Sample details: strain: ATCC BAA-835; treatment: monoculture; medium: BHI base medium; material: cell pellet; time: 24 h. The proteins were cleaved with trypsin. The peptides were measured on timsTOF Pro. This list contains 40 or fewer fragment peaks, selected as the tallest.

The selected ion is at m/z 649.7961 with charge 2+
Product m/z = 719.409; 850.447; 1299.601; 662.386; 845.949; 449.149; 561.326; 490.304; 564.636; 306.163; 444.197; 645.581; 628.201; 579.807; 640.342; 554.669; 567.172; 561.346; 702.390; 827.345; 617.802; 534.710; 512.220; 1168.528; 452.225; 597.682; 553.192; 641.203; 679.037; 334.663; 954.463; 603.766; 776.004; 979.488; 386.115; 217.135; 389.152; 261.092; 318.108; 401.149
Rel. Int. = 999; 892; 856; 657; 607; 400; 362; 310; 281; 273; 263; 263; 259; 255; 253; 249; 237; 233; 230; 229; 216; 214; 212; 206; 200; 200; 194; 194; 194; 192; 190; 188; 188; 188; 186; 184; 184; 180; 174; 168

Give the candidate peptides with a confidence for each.
MGMEMGTAPFVK (very strong)

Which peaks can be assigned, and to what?
449.149,b4
490.304,y4
561.346,y5
662.386,y6
702.390,y7-NH3
719.409,y7
850.447,y8
979.488,y9

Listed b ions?
b4.

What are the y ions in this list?
y4, y5, y6, y7, y8 and y9.

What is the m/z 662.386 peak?
The peak at m/z 662.386 is the ion y6, which here means the last 6 residues (TAPFVK), charge 1+.

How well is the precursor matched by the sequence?
m/z calculated: 649.8007. Resulting error: -7.1 ppm.